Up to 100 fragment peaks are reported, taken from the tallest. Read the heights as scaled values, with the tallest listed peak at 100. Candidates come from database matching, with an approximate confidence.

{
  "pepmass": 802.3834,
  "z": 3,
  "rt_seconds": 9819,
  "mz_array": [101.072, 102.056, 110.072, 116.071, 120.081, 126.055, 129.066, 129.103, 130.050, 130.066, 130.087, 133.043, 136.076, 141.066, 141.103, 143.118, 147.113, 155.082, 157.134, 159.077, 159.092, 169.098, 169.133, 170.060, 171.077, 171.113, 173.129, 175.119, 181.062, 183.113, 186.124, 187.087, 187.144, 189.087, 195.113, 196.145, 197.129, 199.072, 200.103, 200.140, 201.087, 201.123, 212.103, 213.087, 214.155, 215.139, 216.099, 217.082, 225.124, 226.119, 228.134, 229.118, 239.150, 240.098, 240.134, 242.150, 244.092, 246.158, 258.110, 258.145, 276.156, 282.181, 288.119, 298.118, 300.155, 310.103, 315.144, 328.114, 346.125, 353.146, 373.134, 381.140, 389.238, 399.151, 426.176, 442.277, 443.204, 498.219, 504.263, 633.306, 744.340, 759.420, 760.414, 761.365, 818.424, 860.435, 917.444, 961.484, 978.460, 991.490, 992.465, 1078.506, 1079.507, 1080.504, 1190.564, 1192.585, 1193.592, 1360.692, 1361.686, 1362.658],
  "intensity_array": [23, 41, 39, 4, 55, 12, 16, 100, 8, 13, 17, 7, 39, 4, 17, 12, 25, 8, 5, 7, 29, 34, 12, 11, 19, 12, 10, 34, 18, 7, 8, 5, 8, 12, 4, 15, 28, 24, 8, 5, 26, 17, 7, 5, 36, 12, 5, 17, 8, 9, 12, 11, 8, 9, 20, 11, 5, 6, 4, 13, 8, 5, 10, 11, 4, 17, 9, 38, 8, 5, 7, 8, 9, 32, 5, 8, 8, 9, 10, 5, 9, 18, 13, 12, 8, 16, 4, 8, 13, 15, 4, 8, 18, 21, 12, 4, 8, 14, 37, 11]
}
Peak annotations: 101.072 Q immonium, 102.056 a1, 129.103 y1-H2O, 130.066 y2-NH3(2+), 130.087 y1-NH3, 147.113 y1, 159.092 W immonium, 189.087 a2, 199.072 b2-H2O, 217.082 b2, 258.145 y2-H2O, 276.156 y2, 288.119 internal SEA, 300.155 internal EAV, 328.114 b3-H2O, 346.125 b3, 373.134 internal QED, 389.238 y3, 399.151 b4-H2O, 443.204 internal WQQ, 498.219 b5-H2O, 504.263 y4, 633.306 y5, 744.340 y6-NH3, 761.365 y6, 860.435 y7, 991.490 y8, 1190.564 y10
Likeliest peptide: ESEAVEWQQKAQMVQEDLEK (prob. 99%)
Molecular formula: C102H161N27O38S; Theoretical neutral mass: 2404.1217 Da; Error: +2.8 ppm; Explained intensity: 36%; Cleavages seen: 11 of 19; Protein match: Moesin (MSN, P26038); Organism: Homo sapiens; Precursor neutral mass: 2404.128 Da

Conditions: The sample was taken from Homo sapiens. Sample conditions: material: peripheral blood mononuclear cells; treatment: inflammatory stimulation; extract: cytoplasmic protein fraction; method: Q Exactive, shotgun LC-MS/MS. Proteins were digested with trypsin. Ion dissociation was performed by HCD.